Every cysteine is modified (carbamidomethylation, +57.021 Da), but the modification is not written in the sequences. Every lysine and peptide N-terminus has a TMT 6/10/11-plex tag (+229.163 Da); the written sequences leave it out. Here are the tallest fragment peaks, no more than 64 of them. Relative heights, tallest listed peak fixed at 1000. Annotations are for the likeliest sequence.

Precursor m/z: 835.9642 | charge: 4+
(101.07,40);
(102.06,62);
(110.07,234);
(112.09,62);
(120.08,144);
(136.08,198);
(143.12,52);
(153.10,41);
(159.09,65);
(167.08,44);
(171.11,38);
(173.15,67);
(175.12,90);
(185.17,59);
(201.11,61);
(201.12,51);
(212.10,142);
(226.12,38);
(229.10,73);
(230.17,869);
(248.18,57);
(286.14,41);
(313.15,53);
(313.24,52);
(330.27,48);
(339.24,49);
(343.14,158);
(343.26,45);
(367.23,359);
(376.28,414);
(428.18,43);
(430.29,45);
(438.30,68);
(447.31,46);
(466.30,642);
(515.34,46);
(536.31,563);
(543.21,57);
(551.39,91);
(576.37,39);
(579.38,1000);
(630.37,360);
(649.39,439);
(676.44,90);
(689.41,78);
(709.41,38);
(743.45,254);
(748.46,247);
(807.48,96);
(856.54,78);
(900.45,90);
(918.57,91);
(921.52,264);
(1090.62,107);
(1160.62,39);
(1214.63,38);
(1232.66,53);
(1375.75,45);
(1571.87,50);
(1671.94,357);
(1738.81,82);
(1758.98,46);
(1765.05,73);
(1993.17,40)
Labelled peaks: 579.38 is b3 | 230.17 is cleaved tag | 466.30 is b2 | 536.31 is y2 | 649.39 is y3 | 376.28 is y1 | 367.23 is b1 | 921.52 is b6 | 748.46 is y4 | 110.07 is immonium H | 343.14 is int. PMN | 120.08 is immonium F | 212.10 is int. NP | 1090.62 is y8 | 807.48 is b5 | 551.39 is a3 | 918.57 is y6 | 676.44 is b4 | 229.10 is int. PM | 1765.05 is y12 | 438.30 is a2 | 201.11 is int. PM-CO | 543.21 is int. PNTDD | 313.15 is int. PNT | 143.12 is int. AV-CO | 339.24 is a1 | 428.18 is int. PNTD | 286.14 is int. DGI | 1993.17 is y14 | 576.37 is int. FKA | 171.11 is int. AV
Peptide matches:
  HVIPMNPNTDDLFKAVGDGIVLCK, confident
Mods: only the fixed ones
Chemical formula: C141[13C]12H249N34[15N]3O41S2
Calculated mass: 3339.8292 Da
Matched intensity: 71%
Bonds covered: 14 of 23
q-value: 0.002
From protein: Plastin-3 (PLS3, P13797)
Taxon: Homo sapiens

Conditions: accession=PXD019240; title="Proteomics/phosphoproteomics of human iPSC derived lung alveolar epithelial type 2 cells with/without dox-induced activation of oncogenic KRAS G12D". Source organism: Homo sapiens. Experimental condition: strain: iPSC line with NKX2-1 GFP and SFTPC tdTomato reporters; material: iPSC-derived alveolar epithelial type 2 cells; genotype: doxycycline-inducible KRAS G12D in AAVS1; extract: whole proteome; tmt mix: doxycycline vs vehicle. Digestion was done with trypsin. The instrument was Q Exactive HF-X. Charge deconvolution was applied to those fragments whose charge was readable.